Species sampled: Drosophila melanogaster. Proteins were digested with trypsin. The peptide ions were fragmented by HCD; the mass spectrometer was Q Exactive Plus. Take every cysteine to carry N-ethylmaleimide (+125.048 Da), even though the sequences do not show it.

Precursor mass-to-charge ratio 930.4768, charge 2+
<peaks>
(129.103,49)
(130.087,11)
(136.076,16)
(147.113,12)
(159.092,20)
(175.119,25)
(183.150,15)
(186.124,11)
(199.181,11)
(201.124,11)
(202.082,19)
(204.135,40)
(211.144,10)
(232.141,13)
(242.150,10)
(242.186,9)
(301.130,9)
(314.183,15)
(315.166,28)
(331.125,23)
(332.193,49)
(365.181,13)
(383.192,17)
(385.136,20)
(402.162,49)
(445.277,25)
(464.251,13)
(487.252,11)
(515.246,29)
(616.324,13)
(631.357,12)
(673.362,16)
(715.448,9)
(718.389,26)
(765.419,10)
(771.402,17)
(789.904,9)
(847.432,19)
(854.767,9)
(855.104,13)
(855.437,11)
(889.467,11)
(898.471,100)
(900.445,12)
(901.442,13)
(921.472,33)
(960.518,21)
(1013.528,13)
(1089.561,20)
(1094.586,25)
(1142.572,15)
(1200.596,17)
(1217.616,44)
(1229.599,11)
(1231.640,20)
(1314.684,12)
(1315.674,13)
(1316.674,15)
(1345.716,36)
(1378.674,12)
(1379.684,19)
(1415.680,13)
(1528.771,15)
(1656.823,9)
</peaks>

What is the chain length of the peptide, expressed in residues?
It has 16 residues.

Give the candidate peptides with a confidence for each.
SNEALKQEIESWIQGK
Match confidence: confident

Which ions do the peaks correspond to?
402.162 [b_4]; 332.193 [y_3]; 129.103 [y_1-H2O]; 1217.616 [y_10]; 204.135 [y_2]; 1345.716 [y_11]; 921.472 [precursor-H2O(2+)]; 515.246 [b_5]; 315.166 [y_3-NH3]; 718.389 [y_6]; 445.277 [y_4]; 331.125 [b_3]; 960.518 [y_8]; 1089.561 [y_9]; 159.092 [Imm-W]; 385.136 [b_4-NH3]; 202.082 [b_2]; 847.432 [y_7]; 1200.596 [y_10-NH3]; 771.402 [b_7]; 673.362 [y_11(2+)]; 314.183 [y_3-H2O]; 1528.771 [b_13]; 1142.572 [b_10]; 901.442 [b_8 M+1]; 1013.528 [b_9]; 1415.680 [b_12]; 147.113 [y_1]; 900.445 [b_8]; 631.357 [y_5]; 1229.599 [b_11]; 487.252 [a_5]; 130.087 [y_1-NH3]; 186.124 [y_2-H2O]; 242.150 [int(IQ)]; 765.419 [y_13(2+)]; 1656.823 [b_14]; 242.186 [int(LK)]

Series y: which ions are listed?
y1, y2, y3, y4, y5, y6, y7, y8, y9, y10, y11 and y13.

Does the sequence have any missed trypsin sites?
The peptide has 1, after K6.

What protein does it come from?
Ubiquitin conjugation factor E4 A (Ube4A, Q9U4F8), residues 970 to 985.